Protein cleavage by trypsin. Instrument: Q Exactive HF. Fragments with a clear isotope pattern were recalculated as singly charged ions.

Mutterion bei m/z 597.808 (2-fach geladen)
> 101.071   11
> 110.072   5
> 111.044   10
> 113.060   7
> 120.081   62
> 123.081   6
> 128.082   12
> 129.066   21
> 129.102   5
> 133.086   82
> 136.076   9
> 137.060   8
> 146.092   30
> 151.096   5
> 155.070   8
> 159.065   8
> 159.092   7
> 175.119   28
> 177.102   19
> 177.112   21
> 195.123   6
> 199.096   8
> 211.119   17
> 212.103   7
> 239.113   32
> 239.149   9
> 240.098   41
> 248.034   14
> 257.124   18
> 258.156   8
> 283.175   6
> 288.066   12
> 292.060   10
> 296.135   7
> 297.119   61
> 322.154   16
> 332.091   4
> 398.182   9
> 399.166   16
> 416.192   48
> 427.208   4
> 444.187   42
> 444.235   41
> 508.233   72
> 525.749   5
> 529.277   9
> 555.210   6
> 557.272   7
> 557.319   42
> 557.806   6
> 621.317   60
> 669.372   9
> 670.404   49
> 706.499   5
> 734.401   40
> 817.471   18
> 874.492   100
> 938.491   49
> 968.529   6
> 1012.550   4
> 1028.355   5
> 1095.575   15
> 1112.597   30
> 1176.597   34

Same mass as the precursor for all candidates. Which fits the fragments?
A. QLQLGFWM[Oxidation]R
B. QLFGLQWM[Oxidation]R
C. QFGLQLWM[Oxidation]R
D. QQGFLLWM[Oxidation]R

It's D: QQGFLLWM[Oxidation]R.

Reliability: 99%
Ion assignments:
y(1) 175.119
y(2) 322.154
y(3) 508.233
y(4) 621.317
y(5) 734.401
y(7) 938.491
b(2) 257.124
y(2)-64 258.156
y(3)-64 444.235
y(4)-64 557.319
y(5)-64 670.404
y(6)-64 817.471
y(7)-64 874.492
b(2)-18 239.113
b(2)-17 240.098
b(3)-18 296.135
b(3)-17 297.119
b(4)-17 444.187
b(5)-17 557.272
b(6)-18 669.372
a(1) 101.071
immonium F 120.081
immonium W 159.092